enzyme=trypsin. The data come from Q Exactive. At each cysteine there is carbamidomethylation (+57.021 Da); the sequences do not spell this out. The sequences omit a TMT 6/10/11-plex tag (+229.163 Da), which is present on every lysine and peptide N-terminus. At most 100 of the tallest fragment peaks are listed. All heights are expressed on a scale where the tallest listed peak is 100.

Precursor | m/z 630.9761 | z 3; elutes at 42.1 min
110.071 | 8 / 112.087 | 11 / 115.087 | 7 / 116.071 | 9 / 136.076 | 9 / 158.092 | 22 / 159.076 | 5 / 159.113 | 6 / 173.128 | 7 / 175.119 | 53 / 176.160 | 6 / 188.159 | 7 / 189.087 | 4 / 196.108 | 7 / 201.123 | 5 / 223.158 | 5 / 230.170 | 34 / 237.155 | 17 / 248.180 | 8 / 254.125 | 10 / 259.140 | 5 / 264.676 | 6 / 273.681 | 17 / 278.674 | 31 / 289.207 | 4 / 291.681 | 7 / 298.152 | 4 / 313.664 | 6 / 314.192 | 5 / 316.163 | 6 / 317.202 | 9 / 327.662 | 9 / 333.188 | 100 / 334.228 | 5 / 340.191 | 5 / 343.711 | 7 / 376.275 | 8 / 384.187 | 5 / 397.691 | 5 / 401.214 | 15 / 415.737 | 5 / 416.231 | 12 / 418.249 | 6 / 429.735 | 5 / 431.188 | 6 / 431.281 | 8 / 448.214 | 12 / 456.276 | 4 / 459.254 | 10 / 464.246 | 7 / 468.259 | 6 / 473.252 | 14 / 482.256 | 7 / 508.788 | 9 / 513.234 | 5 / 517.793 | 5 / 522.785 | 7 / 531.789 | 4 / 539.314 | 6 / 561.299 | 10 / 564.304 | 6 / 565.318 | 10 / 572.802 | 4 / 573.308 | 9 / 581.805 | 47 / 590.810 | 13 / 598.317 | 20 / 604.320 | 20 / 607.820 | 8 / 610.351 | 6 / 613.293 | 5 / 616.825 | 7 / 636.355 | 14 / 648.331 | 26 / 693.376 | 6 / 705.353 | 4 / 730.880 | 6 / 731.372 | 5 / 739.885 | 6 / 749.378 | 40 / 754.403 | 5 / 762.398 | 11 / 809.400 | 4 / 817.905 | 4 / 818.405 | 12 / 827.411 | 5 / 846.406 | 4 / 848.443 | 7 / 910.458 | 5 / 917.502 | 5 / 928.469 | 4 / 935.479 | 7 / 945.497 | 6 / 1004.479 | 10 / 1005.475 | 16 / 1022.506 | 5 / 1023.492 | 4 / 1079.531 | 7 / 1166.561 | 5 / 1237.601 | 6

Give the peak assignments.
175.119 (y1 +R), 333.188 (y3 +GT), 448.214 (y4 +D), 561.299 (y5 +L), 648.331 (y6 +S), 749.378 (y7 +T), 848.443 (y8 +V), 935.479 (y9 +S), 1022.506 (y10 +S), 1079.531 (y11 +G), 1166.561 (y12 +S), 1237.601 (y13 +A), 317.202 (b1 +S), 237.155 (b2²⁺ +R), 327.662 (b3²⁺ +T(+79.97)), 158.092 (y1-NH3), 259.140 (y2-NH3), 316.163 (y3-NH3), 431.188 (y4-NH3), 731.372 (y7-H2O), 1005.475 (y10-NH3), 456.276 (b2-NH3), 278.674 (b3-H3PO4²⁺), 314.192 (b4-H3PO4²⁺), 397.691 (b5-H2O²⁺), 429.735 (b7-H3PO4²⁺), 945.497 (b8-H3PO4), 473.252 (b8-H3PO4²⁺), 513.234 (b8-H2O²⁺), 522.785 (b9-H3PO4²⁺), 573.308 (b10-H3PO4²⁺), 613.293 (b10-H2O²⁺), 616.825 (b11-H3PO4²⁺), 730.880 (b13-H3PO4²⁺), 289.207 (a1), 598.317 (precursor-H3PO4³⁺), 159.076 (int(AS)), 173.128 (int(VT-CO)), 189.087 (int(TS)), 201.123 (int(VT)), 112.087 (imm(R-NH3)), 230.170 (intact tag)

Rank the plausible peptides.
SRT(+79.97)ASGSSVTSLDGTR
Reliability: 99%
Not ruled out: n/a

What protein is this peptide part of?
Protein NDRG1 (NDRG1, Q92597), residues 326 to 341.

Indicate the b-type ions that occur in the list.
b1, b2 and b3.

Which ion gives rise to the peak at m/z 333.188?
The ion y3 gives the peak at m/z 333.188; it corresponds to the last 3 residues (GTR), charge 1+.

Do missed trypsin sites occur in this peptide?
1 missed: after R2.